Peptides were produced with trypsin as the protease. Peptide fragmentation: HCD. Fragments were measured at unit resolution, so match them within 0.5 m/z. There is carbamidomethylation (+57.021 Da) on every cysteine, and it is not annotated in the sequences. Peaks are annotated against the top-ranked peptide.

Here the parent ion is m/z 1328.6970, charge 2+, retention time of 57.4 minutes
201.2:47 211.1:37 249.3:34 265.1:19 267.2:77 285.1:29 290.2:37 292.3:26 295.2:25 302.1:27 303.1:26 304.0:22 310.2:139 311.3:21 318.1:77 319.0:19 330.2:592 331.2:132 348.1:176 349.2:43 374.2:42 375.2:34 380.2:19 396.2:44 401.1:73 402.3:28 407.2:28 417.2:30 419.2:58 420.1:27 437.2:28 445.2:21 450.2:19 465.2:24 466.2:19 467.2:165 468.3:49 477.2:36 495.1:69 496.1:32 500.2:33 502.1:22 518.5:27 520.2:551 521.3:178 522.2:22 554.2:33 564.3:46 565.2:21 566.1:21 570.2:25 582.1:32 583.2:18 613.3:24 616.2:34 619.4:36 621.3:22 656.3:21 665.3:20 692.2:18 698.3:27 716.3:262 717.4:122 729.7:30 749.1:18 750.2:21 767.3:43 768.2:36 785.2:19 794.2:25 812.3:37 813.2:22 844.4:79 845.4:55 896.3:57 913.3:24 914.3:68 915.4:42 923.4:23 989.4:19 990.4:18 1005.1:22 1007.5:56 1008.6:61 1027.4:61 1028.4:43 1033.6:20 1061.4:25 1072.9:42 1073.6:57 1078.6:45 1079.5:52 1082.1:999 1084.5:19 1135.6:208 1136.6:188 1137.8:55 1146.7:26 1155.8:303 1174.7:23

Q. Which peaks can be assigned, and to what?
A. y2 +YK = 310.2, y4 +PI = 520.2, y5 +V = 619.4, y6 +P = 716.3, y7 +K = 844.4, y8 +Y = 1007.5, y9 +A = 1078.6, y10 +G = 1135.6, b3 +VTF = 348.1, b4 +F = 495.1, b7 +PGY = 812.3, b8 +T = 913.3, b3-H2O = 330.2, b4-H2O = 477.2, b7-H2O = 794.2, a4 = 467.2, a5 = 564.3, a6 = 621.3, y4 M+1 = 521.3, y6 M+1 = 717.4, b7 M+1 = 813.2, y7 M+1 = 845.4, y10 M+1 = 1136.6

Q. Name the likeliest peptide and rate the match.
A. VTFFPGYTYGQFIGAYKPVPIYK [99%]

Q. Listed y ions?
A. y2, y4, y5, y6, y7, y8, y9 and y10.

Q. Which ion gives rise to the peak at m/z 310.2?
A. m/z 310.2 is y2: the last 2 residues (YK), charge 1+.

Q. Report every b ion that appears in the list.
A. b3, b4, b7 and b8.